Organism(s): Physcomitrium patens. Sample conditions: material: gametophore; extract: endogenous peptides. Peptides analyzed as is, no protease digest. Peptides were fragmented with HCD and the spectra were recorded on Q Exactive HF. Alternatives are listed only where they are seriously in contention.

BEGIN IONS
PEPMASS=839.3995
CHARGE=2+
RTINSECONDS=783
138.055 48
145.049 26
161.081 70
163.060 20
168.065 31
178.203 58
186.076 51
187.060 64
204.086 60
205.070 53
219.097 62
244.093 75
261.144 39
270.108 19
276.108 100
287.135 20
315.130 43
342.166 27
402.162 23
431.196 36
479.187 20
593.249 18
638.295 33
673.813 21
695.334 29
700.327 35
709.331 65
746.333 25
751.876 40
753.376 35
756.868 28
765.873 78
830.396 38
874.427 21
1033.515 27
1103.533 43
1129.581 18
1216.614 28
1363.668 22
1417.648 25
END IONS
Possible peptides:
1. GDAASDKTKQGTDAALE 99%
Elemental formula: C67H112N20O30
Precursor mass error: -0.5 ppm
Explained intensity: 42%
Cleavages seen: 11 of 16
Source protein: Uncharacterized protein (LOC112284879, A9SG80)
Protein positions: 9-25
Stretches of unproven order: G1-D2, D6-K7, Q10-D13
Marked peaks: 261.144 is y2 | 1033.515 is y10 | 1363.668 is y13 | 753.376 is y15++ | 244.093 is b3 | 315.130 is b4 | 402.162 is b5 | 746.333 is b8 | 874.427 is b9 | 638.295 is b13++ | 673.813 is b14++ | 1417.648 is b15 | 709.331 is b15++ | 765.873 is b16++ | 700.327 is b15-H2O++ | 756.868 is b16-H2O++ | 287.135 is a4 | 830.396 is precursor-H2O++